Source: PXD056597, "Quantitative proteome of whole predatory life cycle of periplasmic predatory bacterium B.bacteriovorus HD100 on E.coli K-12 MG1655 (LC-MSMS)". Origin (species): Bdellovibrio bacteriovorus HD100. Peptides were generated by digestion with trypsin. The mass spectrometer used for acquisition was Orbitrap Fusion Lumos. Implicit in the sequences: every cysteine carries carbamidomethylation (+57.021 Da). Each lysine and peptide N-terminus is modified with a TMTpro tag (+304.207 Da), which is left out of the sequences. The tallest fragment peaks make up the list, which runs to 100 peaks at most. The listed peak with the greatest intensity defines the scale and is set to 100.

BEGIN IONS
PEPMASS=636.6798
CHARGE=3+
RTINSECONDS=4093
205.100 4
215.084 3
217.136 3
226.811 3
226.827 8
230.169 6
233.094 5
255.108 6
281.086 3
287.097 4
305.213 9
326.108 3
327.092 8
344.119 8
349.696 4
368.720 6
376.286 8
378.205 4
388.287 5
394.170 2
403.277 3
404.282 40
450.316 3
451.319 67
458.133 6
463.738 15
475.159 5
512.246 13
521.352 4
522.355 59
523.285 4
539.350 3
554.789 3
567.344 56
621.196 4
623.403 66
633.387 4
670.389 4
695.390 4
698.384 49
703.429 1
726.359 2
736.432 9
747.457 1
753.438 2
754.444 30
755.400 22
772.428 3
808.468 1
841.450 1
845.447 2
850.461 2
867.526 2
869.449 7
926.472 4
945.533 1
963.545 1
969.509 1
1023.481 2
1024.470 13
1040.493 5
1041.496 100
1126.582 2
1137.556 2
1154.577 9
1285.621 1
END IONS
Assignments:
| m/z | ion |
|---|---|
| 451.319 | y(1) +K |
| 522.355 | y(2) +A |
| 623.403 | y(3) +T |
| 754.444 | y(4) +M |
| 867.526 | y(5) +I |
| 404.282 | b(1) +V |
| 567.344 | b(2) +Y |
| 698.384 | b(3) +M |
| 755.400 | b(4) +G |
| 869.449 | b(5) +N |
| 926.472 | b(6) +G |
| 1041.496 | b(7) +D |
| 1154.577 | b(8) +I |
| 1285.621 | b(9) +M |
| 736.432 | y(4)-18 |
| 368.720 | y(4)-18^2 |
| 1023.481 | b(7)-18 |
| 1024.470 | b(7)-17 |
| 1137.556 | b(8)-17 |
| 376.286 | a(1) |
| 539.350 | a(2) |
| 670.389 | a(3) |
| 841.450 | a(5) |
| 1126.582 | a(8) |
| 205.100 | internal-MT-28 |
| 215.084 | internal-MT-18 |
| 233.094 | internal-MT |
| 287.097 | internal-NGD |
| 344.119 | internal-GNGD |
| 305.213 | tag ion |
Peptide matches:
* VYMGNGDIMTAK, 0.99
Calculated monoisotopic mass: 1907.0142 Da | Precursor error: +1.8 ppm | Share of listed intensity explained: 81% | Bond coverage: 11 of 11 | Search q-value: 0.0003 | Protein: Uncharacterized protein (Bd2212, Q6ML11) | Location: 311-322 | Observed mass: 1907.018 Da | Stretches of unproven order: none